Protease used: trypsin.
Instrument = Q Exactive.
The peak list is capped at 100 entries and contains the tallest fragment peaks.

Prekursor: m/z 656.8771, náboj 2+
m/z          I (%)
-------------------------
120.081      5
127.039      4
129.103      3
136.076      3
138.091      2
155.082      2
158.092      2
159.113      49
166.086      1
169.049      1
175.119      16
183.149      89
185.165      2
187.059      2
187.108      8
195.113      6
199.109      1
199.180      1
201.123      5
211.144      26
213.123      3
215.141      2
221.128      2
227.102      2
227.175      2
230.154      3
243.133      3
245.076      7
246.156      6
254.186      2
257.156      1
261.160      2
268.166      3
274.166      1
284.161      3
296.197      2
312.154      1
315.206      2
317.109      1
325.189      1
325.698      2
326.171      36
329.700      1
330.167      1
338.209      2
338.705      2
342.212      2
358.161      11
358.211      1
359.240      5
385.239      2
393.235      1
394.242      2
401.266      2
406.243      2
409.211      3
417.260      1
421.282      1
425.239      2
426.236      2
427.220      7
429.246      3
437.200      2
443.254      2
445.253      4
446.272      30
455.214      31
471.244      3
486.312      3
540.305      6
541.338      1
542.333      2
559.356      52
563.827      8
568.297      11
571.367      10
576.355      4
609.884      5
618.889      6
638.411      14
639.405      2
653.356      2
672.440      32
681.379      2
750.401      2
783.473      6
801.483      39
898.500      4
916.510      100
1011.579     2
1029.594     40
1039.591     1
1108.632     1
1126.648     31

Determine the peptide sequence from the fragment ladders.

Taking the precursor at m/z 656.8771 with its charge of 2+, we get a neutral mass of 1311.740 Da.

Start at 19.018 (water plus a proton) and follow the y series from the C-terminus:
y1 175.119: +156.101 = R
y2 246.156: +71.037 = A
y3 359.240: +113.084 = L/I
y4 446.272: +87.032 = S
y5 559.356: +113.084 = L/I
y6 672.440: +113.084 = L/I
y7 801.483: +129.043 = E
y8 916.510: +115.027 = D
y9 1029.594: +113.084 = L/I
y10 1126.648: +97.054 = P
Delta (MH+ - last y): 186.10 = a gap consistent with W, or S + V

Reading from the N-terminal end, the b series starts at a proton (1.007):
b2 187.108: +186.101 = a gap consistent with S + V
b3 284.161: +97.053 = P

That gives <186.101>PLDELLSLAR; these steps do not settle the rest. L = Leu or Ile.

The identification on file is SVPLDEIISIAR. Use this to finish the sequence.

186.101 = SV (calculated 186.100)
Calculated mass 1311.740 Da; observed 1311.740 Da.

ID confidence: very high, 99%
What each peak is:
158.092 → y1-NH3
159.113 → a2
175.119 → y1
183.149 → internal PL-CO
187.108 → b2
199.180 → internal II-CO
201.123 → internal IS
211.144 → internal PL
215.141 → internal EI-CO
227.175 → internal II
243.133 → internal EI
245.076 → internal DE
246.156 → y2
284.161 → b3
326.171 → internal PLD
342.212 → y3-NH3
358.161 → internal LDE
359.240 → y3
425.239 → internal VPLD
429.246 → y4-NH3
443.254 → internal EIIS
446.272 → y4
455.214 → internal PLDE
471.244 → internal LDEI
542.333 → y5-NH3
559.356 → y5
563.827 → y10^2
568.297 → internal PLDEI
672.440 → y6
681.379 → internal PLDEII
783.473 → y7-H2O
801.483 → y7
898.500 → y8-H2O
916.510 → y8
1011.579 → y9-H2O
1029.594 → y9
1108.632 → y10-H2O
1126.648 → y10